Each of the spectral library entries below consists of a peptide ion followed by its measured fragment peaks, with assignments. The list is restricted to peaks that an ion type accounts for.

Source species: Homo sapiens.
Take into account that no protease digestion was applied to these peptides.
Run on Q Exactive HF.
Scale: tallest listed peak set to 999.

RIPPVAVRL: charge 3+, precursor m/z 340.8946
-----
72.081 286 (imm(V))
86.097 939 (imm(L/I))
112.087 76 (imm(R-NH3))
132.102 85 (y1)
175.119 40 (b3-H2O++)
184.125 353 (b3++)
242.200 77 (a2)
270.192 999 (b2)
271.173 53 (y2-NH3)
367.244 97 (b3)
387.273 81 (y3)
458.307 374 (y4)
557.374 68 (y5)
654.428 54 (y6)
-----
P(correct): 0.99

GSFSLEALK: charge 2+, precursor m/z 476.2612
-----
84.045 57 (imm(E-H2O))
84.081 249 (imm(K-NH3))
86.097 644 (imm(L/I))
102.055 28 (imm(E))
117.066 121 (a2)
120.081 999 (imm(F))
129.102 271 (y1-H2O)
130.086 82 (y1-NH3)
145.061 96 (b2)
147.113 160 (y1)
260.196 97 (y2)
274.119 35 (b3-H2O)
314.173 67 (int LEA)
330.167 47 (int SLE)
331.233 76 (y3)
401.201 70 (int SLEA)
460.275 73 (y4)
573.359 102 (y5)
660.391 204 (y6)
807.459 44 (y7)
-----
P(correct): 0.99

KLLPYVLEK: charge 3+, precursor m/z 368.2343
-----
84.045 81 (imm(E-H2O))
84.081 624 (imm(K-NH3))
86.097 999 (imm(L/I))
101.107 52 (a1)
102.055 95 (imm(E))
129.102 377 (y1-H2O)
130.086 198 (y1-NH3)
136.075 786 (imm(Y))
147.112 320 (y1)
224.176 26 (b2-H2O)
225.160 23 (b2-NH3)
242.186 35 (b2)
258.144 226 (y2-H2O)
276.154 163 (y2)
327.276 21 (a3)
337.258 96 (b3-H2O)
338.244 34 (b3-NH3)
355.269 203 (b3)
389.239 203 (y3)
434.316 63 (b4-H2O)
452.322 109 (b4)
488.307 118 (y4)
587.387 29 (a5)
615.386 92 (b5)
651.375 17 (y5)
-----
P(correct): 0.99